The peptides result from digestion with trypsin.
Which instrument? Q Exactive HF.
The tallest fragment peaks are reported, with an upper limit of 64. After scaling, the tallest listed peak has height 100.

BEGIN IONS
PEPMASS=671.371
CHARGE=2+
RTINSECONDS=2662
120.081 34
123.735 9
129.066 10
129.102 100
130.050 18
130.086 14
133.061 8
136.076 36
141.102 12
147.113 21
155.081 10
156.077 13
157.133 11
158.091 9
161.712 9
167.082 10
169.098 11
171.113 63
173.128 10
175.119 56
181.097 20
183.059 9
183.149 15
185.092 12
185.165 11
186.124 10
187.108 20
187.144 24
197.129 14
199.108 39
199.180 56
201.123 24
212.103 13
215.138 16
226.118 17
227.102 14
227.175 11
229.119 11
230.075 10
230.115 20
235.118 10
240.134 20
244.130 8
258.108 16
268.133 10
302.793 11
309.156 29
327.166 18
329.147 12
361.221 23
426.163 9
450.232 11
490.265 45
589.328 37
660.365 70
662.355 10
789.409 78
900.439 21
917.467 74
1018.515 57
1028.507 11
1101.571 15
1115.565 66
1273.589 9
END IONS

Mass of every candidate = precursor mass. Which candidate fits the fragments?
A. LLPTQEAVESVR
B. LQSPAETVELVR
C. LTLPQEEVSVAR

A = LLPTQEAVESVR. Totals of matched b and y ions: 10 for A, 1 for B and 5 for C.

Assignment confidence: secure, 99%
Fragment ions: y1-NH3 = 158.091, internal SV-H2O = 169.098, internal AV = 171.113, y1 = 175.119, internal PT-H2O = 181.097, internal SV = 187.108, internal PT = 199.108, a2 = 199.180, internal VE-CO = 201.123, internal TQ-H2O = 212.103, b2 = 227.175, internal VE = 229.119, internal TQ = 230.115, internal QE = 258.108, internal PTQ-H2O = 309.156, internal PTQ = 327.166, internal QEA = 329.147, y3 = 361.221, y8-H2O(2+) = 450.232, y4 = 490.265, y5 = 589.328, y6 = 660.365, precursor-H2O(2+) = 662.355, y7 = 789.409, y8-NH3 = 900.439, y8 = 917.467, y9 = 1018.515, y10 = 1115.565